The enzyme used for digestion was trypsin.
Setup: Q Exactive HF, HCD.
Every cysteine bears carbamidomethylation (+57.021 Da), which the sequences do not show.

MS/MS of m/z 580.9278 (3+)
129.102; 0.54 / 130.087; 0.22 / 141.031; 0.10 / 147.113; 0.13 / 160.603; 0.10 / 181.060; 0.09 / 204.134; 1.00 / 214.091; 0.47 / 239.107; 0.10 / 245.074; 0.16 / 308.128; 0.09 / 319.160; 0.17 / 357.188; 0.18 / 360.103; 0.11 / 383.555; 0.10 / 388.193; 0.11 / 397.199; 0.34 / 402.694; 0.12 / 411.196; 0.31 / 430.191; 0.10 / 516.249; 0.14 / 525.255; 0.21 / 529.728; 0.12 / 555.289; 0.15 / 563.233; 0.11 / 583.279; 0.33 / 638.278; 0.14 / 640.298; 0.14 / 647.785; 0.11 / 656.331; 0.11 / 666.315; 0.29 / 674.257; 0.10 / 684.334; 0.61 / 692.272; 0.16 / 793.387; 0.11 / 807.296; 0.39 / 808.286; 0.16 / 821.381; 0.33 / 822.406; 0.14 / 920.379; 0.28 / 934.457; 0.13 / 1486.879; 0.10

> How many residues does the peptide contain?
A total of 15 residues.

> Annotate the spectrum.
147.113	y1 +K
204.134	y2 +G
319.160	y3 +D
563.233	y5 +DE
692.272	y6 +E
807.296	y7 +D
920.379	y8 +L
357.188	b3 +EAR
583.279	b5 +PE
684.334	b6 +T
821.381	b7 +H
411.196	b7++
934.457	b8 +L
525.255	b9++ +D
129.102	y1-H2O
130.087	y1-NH3
430.191	y4-H2O
674.257	y6-H2O
666.315	b6-H2O
516.249	b9-H2O++
638.278	b11-H2O++
555.289	a5
656.331	a6
245.074	int. DE
360.103	int. DED

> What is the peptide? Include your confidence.
1. EARPETHLDEDEDGK | confident, 99%